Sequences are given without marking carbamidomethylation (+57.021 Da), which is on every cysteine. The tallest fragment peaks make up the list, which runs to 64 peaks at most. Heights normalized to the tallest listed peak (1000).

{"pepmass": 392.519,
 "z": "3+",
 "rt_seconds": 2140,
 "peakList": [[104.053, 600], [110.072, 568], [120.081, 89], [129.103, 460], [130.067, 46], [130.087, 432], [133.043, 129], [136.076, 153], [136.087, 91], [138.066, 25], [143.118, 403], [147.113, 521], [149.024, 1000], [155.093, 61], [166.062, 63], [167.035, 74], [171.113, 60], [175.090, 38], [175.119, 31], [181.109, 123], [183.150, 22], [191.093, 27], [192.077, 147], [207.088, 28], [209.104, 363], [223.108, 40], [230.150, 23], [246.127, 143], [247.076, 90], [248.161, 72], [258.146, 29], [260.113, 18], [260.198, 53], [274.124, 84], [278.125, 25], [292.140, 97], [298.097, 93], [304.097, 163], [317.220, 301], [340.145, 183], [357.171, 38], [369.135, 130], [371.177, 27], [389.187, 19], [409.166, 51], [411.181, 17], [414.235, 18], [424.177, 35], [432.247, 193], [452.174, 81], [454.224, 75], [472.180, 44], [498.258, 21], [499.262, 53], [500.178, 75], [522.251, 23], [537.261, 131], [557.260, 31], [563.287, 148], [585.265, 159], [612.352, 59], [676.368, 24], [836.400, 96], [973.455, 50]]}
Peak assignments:
104.053  imm M
110.072  imm H
129.103  y1-18
130.087  y1-17
133.043  imm C(cam)
147.113  y1
175.090  a2
260.198  y2
304.097  internal MDG
317.220  y3
340.145  b3
369.135  internal AHC
411.181  internal HCI
414.235  y4-18
432.247  y4
472.180  a4
500.178  b4
563.287  y5
676.368  y6
836.400  y7
973.455  y8
Proposed peptide: MAHCIMDGLK (confidence 0.99)
Modified residues: only the fixed ones
Calculated monoisotopic mass: 1174.5297 Da
Share of listed intensity explained: 50%
Bonds covered: 8 of 9
Protein: Flavodoxin (HMPREF9195_01031, A0AA87TF87)
Protein positions: 18-27

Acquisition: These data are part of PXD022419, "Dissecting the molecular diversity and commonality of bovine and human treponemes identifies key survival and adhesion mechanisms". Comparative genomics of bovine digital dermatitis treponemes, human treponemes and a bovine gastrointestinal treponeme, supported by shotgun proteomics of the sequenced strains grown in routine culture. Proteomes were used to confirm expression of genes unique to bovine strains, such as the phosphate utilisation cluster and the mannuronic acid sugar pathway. Proteins were cut into peptides with trypsin. Instrument = Q Exactive.